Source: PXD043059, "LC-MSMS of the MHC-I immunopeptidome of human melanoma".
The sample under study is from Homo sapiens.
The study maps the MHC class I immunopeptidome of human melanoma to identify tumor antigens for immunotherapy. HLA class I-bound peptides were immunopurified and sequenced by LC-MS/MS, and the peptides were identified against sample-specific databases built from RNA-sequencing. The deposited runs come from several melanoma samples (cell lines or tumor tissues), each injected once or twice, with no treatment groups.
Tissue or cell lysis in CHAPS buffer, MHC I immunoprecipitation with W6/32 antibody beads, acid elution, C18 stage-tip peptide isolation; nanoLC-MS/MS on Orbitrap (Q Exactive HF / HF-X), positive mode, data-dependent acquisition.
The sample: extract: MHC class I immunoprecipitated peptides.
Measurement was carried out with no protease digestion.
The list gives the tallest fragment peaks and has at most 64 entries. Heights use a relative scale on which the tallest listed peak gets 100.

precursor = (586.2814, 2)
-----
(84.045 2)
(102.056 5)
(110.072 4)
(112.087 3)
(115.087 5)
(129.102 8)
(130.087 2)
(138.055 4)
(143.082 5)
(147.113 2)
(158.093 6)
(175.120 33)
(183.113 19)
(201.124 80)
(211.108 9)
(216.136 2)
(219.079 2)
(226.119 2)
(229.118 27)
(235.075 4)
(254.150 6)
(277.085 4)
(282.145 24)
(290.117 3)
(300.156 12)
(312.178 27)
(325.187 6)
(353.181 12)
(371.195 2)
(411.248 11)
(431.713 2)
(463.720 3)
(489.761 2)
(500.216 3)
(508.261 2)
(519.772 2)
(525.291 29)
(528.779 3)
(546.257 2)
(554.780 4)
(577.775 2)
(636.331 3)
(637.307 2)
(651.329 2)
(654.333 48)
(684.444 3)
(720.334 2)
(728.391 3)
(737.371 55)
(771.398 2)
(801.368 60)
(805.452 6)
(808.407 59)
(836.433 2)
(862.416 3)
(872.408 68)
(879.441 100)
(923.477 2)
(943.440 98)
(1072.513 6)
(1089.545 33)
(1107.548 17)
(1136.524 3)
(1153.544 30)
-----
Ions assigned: y8-CH4SO = 879.441, y8 = 943.440, a2 = 201.124, y7 = 872.408, y6 = 801.368, y7-CH4SO = 808.407, y6-CH4SO = 737.371, y5 = 654.333, y1 = 175.120, y4 = 525.291, y2 = 312.178, b2 = 229.118, b3-H2O = 282.145, b4-H2O = 353.181, b3 = 300.156, y3 = 411.248, b2-H2O = 211.108, y1-NH3 = 158.093, a1 = 102.056, AA internal = 143.082, AA-CO internal = 115.087, M(ox)E internal = 277.085, imm H = 110.072, imm R-NH3 = 112.087, y5-H2O = 636.331, b5-H2O = 500.216, AAM(ox) internal = 290.117, y5-NH3 = 637.307, precursor-NH3²⁺ = 577.775, b4 = 371.195, imm E-H2O = 84.045, AM(ox) internal = 219.079, y4-NH3 = 508.261
Matches:
1) EVAAM(ox)ENVHR - 0.99
Modified residues: oxidation on M5 | Explained intensity: 81% | Cleavages seen: 8 of 9 | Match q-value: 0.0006 | Residues the ladder does not order: E1-V2